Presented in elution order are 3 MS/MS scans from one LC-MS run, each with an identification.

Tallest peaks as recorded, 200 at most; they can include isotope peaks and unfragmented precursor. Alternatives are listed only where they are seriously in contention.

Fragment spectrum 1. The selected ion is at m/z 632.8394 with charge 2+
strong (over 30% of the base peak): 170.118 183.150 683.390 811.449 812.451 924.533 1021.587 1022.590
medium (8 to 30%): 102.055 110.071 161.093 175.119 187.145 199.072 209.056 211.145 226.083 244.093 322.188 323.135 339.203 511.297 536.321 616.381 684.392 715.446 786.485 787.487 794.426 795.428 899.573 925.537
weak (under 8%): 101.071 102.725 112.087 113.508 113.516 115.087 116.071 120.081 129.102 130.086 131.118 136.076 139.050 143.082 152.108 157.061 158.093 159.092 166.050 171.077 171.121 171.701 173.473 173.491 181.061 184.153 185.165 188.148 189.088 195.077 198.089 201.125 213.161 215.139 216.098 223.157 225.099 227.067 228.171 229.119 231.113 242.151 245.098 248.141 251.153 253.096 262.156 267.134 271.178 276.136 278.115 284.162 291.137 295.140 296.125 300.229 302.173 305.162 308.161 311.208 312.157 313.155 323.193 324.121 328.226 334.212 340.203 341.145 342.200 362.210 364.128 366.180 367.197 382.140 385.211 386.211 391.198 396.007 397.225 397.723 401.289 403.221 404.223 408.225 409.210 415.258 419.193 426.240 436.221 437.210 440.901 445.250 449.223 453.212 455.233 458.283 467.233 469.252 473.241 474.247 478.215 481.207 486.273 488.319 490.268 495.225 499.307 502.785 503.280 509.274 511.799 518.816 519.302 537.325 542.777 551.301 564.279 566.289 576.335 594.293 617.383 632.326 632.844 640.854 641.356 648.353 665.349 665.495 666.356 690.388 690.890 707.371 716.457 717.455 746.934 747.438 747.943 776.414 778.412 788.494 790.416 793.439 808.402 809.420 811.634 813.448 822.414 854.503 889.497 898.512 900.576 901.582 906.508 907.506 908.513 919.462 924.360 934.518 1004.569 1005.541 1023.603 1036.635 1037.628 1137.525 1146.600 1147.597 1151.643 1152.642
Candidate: ENPLQFK(+86.04)FR
Estimated confidence: probable
Elemental formula: C59H89N15O16; Theoretical neutral mass: 1263.6612 Da
Peak assignments: 811.449 [y5] | 683.390 [y4] | 1021.587 [y7] | 183.150 [internal PL-CO] | 924.533 [y6] | 812.451 [y5 isotope] | 1022.590 [y7 isotope] | 244.093 [b2] | 175.119 [y1] | 794.426 [y5-NH3] | 684.392 [y4 isotope] | 226.083 [b2-H2O] | 925.537 [y6 isotope] | 536.321 [y3] | 339.203 [internal PLQ] | 211.145 [internal PL] | 322.188 [y2] | 323.135 [b3-H2O] | 511.297 [y7^2+] | 102.055 [a1] | 795.428 [y5-NH3 isotope] | 216.098 [a2] | 120.081 [immonium F] | 1004.569 [y7-NH3] | 341.145 [b3] | 362.210 [internal FK(+86.04)] | 324.121 [b3-NH3] | 511.799 [y7^2+ isotope] | 184.153 [internal PL-CO isotope] | 305.162 [y2-NH3] | 227.067 [b2-NH3] | 537.325 [y3 isotope] | 101.071 [immonium Q] | 490.268 [internal QFK(+86.04)] | 242.151 [internal LQ] | 666.356 [y4-NH3] | 158.093 [y1-NH3] | 502.785 [y7-NH3^2+] | 334.212 [internal FK(+86.04)-CO] | 907.506 [y6-NH3] | 436.221 [b4-H2O] | 276.136 [internal QF] | 486.273 [internal PLQF] | 313.155 [a3] | 564.279 [b5-H2O] | 632.844 [precursor^2+] | 908.513 [y6-NH3 isotope] | 813.448 [y5 2nd isotope] | 245.098 [b2 isotope] | 248.141 [internal QF-CO] | 340.203 [internal PLQ isotope] | 342.200 [y4^2+] | 323.193 [y2 isotope] | 509.274 [internal FK(+86.04)F] | 112.087 [immonium R-NH3]

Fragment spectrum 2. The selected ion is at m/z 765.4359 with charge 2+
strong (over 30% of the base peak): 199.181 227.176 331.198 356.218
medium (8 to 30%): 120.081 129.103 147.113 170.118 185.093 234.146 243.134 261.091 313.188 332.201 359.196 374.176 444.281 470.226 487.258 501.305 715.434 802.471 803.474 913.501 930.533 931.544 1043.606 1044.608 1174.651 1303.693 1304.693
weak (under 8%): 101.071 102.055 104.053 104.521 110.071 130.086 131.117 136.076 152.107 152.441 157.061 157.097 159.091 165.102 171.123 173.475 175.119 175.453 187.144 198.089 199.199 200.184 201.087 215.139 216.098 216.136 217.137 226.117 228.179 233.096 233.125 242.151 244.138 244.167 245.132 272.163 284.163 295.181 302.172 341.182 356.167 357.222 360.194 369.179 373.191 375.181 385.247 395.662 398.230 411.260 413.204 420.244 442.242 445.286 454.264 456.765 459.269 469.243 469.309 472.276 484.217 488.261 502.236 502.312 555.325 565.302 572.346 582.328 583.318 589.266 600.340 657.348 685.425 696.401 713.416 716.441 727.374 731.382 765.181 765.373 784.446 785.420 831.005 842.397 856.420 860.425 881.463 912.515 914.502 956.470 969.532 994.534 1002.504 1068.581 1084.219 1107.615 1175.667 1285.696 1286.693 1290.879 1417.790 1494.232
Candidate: LLEMLQSK(+86.04)GLPSK
Estimated confidence: probable
Elemental formula: C68H120N16O21S; Theoretical neutral mass: 1528.8535 Da
Peak assignments: 331.198 [y3] | 199.181 [a2] | 227.176 [b2] | 356.218 [b3] | 930.533 [y8] | 802.471 [y7] | 501.305 [y5] | 913.501 [y8-NH3] | 1303.693 [y11] | 147.113 [y1] | 234.146 [y2] | 1043.606 [y9] | 243.134 [internal LE] | 1174.651 [y10] | 129.103 [y1-H2O] | 374.176 [internal LEM] | 444.281 [y4] | 487.258 [b4] | 332.201 [y3 isotope] | 1044.608 [y9 isotope] | 261.091 [internal EM] | 313.188 [y3-H2O] | 1304.693 [y11 isotope] | 715.434 [y6] | 185.093 [internal PS] | 803.474 [y7 isotope] | 931.544 [y8 isotope] | 242.151 [internal LQ] | 233.096 [internal EM-CO] | 217.137 [internal ML-CO] | 600.340 [b5] | 200.184 [a2 isotope] | 130.086 [y1-NH3] | 582.328 [b5-H2O] | 302.172 [internal SK(+86.04)] | 572.346 [a5] | 912.515 [y8-H2O] | 373.191 [internal MLQ] | 914.502 [y8-NH3 isotope] | 245.132 [internal ML] | 101.071 [immonium Q] | 472.276 [internal SK(+86.04)GL] | 357.222 [b3 isotope] | 356.167 [internal LEM-H2O] | 215.139 [internal LE-CO] | 469.243 [b4-H2O] | 244.167 [internal K(+86.04)G-CO] | 228.179 [b2 isotope] | 216.136 [y2-H2O] | 104.053 [immonium M] | 385.247 [internal K(+86.04)GL] | 272.163 [internal K(+86.04)G] | 102.055 [immonium E] | 1285.696 [y11-H2O] | 502.236 [internal EMLQ] | 445.286 [y4 isotope] | 716.441 [y6 isotope] | 157.097 [internal PS-CO] | 488.261 [b4 isotope] | 502.312 [y5 isotope] | 216.098 [internal QS] | 1286.693 [y11-H2O isotope] | 375.181 [internal LEM isotope] | 1068.581 [b9-H2O] | 244.138 [internal LE isotope] | 284.163 [internal SK(+86.04)-H2O] | 456.765 [y8-H2O^2+] | 198.089 [internal QS-H2O]

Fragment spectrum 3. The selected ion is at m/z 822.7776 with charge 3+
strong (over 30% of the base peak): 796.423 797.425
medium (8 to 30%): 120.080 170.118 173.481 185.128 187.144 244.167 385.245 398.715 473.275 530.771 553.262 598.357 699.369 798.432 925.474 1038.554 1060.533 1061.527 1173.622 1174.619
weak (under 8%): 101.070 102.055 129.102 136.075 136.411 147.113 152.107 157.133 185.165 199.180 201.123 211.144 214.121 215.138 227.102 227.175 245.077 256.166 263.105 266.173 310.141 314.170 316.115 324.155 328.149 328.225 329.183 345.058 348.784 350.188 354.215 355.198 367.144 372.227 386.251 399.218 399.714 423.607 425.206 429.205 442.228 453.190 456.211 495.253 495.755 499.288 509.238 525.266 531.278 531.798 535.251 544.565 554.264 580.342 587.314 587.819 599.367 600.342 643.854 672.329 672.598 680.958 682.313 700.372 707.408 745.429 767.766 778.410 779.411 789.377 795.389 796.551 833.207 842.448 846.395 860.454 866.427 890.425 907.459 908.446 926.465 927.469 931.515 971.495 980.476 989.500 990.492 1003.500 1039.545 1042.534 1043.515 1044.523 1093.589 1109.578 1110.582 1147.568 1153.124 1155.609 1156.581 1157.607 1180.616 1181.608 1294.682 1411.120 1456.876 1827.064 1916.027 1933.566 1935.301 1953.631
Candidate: GLK(+86.04)NVFDEAILAALEPPETQPK
Estimated confidence: probable
Elemental formula: C112H180N26O36; Theoretical neutral mass: 2465.3054 Da
Peak assignments: 796.423 [y7] | 797.425 [y7 isotope] | 1060.533 [b9] | 553.262 [internal PPETQ] | 398.715 [y7^2+] | 699.369 [y6] | 244.167 [y2] | 925.474 [y8] | 1173.622 [b10] | 530.771 [b9^2+] | 185.128 [internal AI] | 385.245 [b3] | 798.432 [y7 2nd isotope] | 598.357 [b5] | 473.275 [y4] | 120.080 [immonium F] | 1174.619 [b10 isotope] | 1038.554 [y9] | 907.459 [y8-H2O] | 1180.616 [y11] | 778.410 [y7-H2O] | 227.102 [internal EP] | 1109.578 [y10] | 587.314 [b10^2+] | 329.183 [internal K(+86.04)N] | 399.218 [y7^2+ isotope] | 989.500 [b8] | 926.465 [y17-NH3^2+] | 700.372 [y6 isotope] | 350.188 [y6^2+] | 157.133 [internal AI-CO] | 495.253 [b8^2+] | 1043.515 [b9-NH3] | 531.278 [b9^2+ isotope] | 745.429 [b6] | 1110.582 [y10 isotope] | 554.264 [internal PPETQ isotope] | 129.102 [y1-H2O] | 355.198 [y3-NH3] | 1039.545 [b19-NH3^2+] | 1044.523 [b9-NH3 isotope] | 1042.534 [b9-H2O] | 245.077 [internal DE] | 314.170 [internal EAI] | 354.215 [y3-H2O] | 256.166 [internal LAA] | 1156.581 [b10-NH3] | 499.288 [b4] | 456.211 [internal PETQ] | 587.819 [b10^2+ isotope] | 908.446 [y8-NH3] | 324.155 [internal EPP] | 425.206 [internal PPET] | 1155.609 [b10-H2O] | 263.105 [internal FD] | 495.755 [b8^2+ isotope] | 316.115 [internal DEA] | 860.454 [b7] | 386.251 [b3 isotope] | 779.411 [y7-H2O isotope] | 310.141 [internal PET-H2O] | 328.149 [internal PET] | 372.227 [y3] | 643.854 [b11^2+] | 971.495 [b8-H2O] | 102.055 [immonium E] | 227.175 [internal IL] | 199.180 [internal IL-CO] | 580.342 [b5-H2O] | 842.448 [b7-H2O] | 328.225 [internal LK(+86.04)] | 147.113 [y1] | 214.121 [internal NV] | 101.070 [immonium Q]

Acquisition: The sample was prepared from Mus musculus. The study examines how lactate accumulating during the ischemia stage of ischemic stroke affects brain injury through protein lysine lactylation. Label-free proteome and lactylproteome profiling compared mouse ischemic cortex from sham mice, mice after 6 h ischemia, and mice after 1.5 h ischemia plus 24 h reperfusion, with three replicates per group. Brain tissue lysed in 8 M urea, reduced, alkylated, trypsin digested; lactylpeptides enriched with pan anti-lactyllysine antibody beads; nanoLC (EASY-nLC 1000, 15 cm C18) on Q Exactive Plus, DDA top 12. For digestion, trypsin was used. Acquired on Q Exactive Plus with HCD.